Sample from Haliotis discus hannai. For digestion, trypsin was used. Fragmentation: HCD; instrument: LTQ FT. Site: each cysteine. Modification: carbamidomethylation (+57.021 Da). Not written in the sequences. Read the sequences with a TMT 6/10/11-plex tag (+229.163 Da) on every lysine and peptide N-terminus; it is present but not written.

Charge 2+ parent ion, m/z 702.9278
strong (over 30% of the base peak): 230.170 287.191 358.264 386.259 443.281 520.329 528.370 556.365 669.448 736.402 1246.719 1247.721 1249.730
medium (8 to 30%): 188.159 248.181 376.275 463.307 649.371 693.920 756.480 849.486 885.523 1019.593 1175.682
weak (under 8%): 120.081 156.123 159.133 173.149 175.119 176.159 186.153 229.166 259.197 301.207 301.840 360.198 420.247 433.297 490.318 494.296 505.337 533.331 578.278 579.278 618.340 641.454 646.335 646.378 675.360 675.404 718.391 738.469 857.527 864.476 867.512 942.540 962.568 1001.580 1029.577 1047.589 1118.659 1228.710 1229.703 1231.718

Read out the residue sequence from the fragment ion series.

The precursor, m/z 702.9278 with charge state 2+, has neutral mass 1403.841 Da.

Starting from water plus a proton (19.018), the y series reads from the C-terminus:
y1 376.275: +357.257 = K(+229.16)
y2 463.307: +87.032 = S
y3 520.329: +57.022 = G
y4 649.371: +129.042 = E
y5 736.402: +87.031 = S
y6 849.486: +113.084 = L/I
y7 962.568: +113.082 = L/I
y8 1019.593: +57.025 = G
y9 1118.659: +99.066 = V
Final y -> MH+: 286.19 = G with the terminal +229.16

b fragments, read from the N-terminus, starting with one proton (1.007):
b1 287.191: +286.184 = G with the terminal +229.16
b2 386.259: +99.068 = V
b3 443.281: +57.022 = G
b4 556.365: +113.084 = L/I
b5 669.448: +113.083 = L/I
b6 756.480: +87.032 = S
b7 885.523: +129.043 = E
b8 942.540: +57.017 = G
b9 1029.577: +87.037 = S
Gap from the last b ion to MH+ - H2O: 357.26 = K(+229.16)

Peptide match GVGIISEGSK; calc. mass 1403.839 Da. The mass differences alone cannot distinguish L from I.

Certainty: 99%
Annotation: {"cleaved tag": 230.170, "b4": 556.365, "y5": 736.402, "b3": 443.281, "y3": 520.329, "b1": 287.191, "a2": 358.264, "a4": 528.370, "b5": 669.448, "b2": 386.259, "y6": 849.486, "y1": 376.275, "y8": 1019.593, "y4": 649.371, "b6": 756.480, "b7": 885.523, "y2": 463.307, "parent-H2O 2+": 693.920, "a1": 259.197, "a5": 641.454, "a7": 857.527, "b7-H2O": 867.512, "b8": 942.540, "b9": 1029.577, "y5-H2O": 718.391, "y8-H2O": 1001.580, "y9": 1118.659, "y7": 962.568, "b6-H2O": 738.469}